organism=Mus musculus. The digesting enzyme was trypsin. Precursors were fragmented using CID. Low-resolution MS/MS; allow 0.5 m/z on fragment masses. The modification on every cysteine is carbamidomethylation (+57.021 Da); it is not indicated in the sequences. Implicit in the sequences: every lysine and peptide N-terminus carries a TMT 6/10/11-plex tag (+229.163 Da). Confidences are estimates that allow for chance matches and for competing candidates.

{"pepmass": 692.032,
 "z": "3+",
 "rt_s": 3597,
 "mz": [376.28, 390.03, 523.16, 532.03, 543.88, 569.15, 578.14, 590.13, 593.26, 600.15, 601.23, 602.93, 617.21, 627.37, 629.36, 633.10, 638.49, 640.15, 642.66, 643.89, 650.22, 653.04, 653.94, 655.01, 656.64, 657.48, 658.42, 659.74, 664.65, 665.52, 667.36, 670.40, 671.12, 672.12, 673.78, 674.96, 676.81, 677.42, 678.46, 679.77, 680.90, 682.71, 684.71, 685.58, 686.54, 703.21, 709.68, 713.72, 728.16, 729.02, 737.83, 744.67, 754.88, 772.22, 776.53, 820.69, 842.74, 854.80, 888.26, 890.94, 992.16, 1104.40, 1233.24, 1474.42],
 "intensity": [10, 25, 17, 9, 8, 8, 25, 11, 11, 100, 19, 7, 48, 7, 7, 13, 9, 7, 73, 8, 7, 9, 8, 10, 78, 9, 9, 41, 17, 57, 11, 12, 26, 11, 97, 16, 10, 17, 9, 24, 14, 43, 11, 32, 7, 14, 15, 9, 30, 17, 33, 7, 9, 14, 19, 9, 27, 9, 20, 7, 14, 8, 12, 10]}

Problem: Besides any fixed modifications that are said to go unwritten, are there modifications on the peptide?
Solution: The answer is no.

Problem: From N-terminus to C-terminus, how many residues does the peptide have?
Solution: The peptide has 17 residues.

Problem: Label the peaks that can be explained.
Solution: 390.03 (y3 +SQR); 600.15 (y5 +PL); 728.16 (y6 +Q); 590.13 (b4); 703.21 (b5 +L); 888.26 (b7 +GQ); 1104.40 (b9 +SE); 1233.24 (b10 +E); 617.21 (b10 2+); 673.78 (b11 2+ +L); 1474.42 (b12 +Q); 737.83 (b12 2+); 842.74 (b14 2+ +PL); 543.88 (b9-H2O 2+); 664.65 (b11-H2O 2+); 601.23 (y5 M+1); 729.02 (y6 M+1)

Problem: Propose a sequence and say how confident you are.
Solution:
  TGAMLGQSEELQPLSQR 0.99

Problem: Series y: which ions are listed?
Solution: y3, y5 and y6.

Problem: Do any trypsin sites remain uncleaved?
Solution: No missed sites.